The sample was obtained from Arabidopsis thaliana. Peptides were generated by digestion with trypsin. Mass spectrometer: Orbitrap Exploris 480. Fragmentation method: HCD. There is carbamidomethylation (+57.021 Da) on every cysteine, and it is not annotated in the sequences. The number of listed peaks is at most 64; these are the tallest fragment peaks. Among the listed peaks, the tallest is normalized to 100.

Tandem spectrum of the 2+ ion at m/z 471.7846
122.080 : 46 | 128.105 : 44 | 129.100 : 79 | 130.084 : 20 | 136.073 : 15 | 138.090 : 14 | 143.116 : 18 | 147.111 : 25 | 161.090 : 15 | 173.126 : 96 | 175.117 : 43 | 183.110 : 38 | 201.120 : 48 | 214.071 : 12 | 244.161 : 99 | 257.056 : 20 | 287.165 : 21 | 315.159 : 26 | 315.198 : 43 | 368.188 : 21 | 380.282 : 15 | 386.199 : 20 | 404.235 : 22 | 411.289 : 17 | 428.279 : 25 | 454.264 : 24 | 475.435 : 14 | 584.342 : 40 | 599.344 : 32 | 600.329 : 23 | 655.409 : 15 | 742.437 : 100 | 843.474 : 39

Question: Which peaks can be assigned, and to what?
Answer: {"y1 +K": 147.111, "y2 +P": 244.161, "y3 +A": 315.198, "y4 +I": 428.279, "y7 +GGI": 655.409, "y8 +S": 742.437, "y9 +T": 843.474, "b2 +VT": 201.120, "y1-H2O": 129.100, "y1-NH3": 130.084, "b2-H2O": 183.110, "a2": 173.126}

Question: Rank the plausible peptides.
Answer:
1) VTSGGIIAPK [99%]

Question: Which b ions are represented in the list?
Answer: b2.